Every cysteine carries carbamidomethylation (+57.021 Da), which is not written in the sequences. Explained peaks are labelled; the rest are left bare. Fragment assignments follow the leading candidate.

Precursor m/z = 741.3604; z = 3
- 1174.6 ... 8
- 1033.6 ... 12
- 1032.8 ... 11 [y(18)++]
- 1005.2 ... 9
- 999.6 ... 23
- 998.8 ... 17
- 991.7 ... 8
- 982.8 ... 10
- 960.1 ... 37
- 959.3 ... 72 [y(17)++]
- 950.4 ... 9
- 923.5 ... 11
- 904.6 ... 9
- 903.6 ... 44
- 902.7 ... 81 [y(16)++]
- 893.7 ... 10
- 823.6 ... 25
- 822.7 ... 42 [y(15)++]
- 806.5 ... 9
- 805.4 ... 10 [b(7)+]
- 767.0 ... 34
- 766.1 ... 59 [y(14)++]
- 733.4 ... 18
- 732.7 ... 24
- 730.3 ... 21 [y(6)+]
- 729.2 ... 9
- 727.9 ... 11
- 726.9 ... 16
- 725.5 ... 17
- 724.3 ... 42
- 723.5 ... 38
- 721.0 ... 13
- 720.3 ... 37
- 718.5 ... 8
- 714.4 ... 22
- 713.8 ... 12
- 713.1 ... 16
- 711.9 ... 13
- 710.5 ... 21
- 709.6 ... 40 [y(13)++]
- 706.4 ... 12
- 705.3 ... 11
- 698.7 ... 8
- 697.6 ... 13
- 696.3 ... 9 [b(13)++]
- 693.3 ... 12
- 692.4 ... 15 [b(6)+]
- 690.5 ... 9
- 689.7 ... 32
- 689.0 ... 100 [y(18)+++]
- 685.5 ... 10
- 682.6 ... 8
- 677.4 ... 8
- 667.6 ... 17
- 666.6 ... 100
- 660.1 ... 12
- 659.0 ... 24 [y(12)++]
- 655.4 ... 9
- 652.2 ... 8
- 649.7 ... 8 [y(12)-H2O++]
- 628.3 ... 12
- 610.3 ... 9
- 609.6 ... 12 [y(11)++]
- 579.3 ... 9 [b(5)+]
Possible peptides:
1. SAM[Oxidation]LCILTVPAAM[Oxidation]TSHDLMK	0.85
Mods: oxidation on M3 and oxidation on M13
Calculated mass: 2221.0615 Da
Error: -1.0 ppm
Observed mass: 2221.059 Da

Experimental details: Conditions of this sample: run type: standard; material: synthetic tryptic peptide pool. The mass spectrometer used was Orbitrap Fusion ETD, with CID as the fragmentation method. MS2 resolution: low (0.5 m/z tolerance). No biological sample was used; the peptides were synthesised.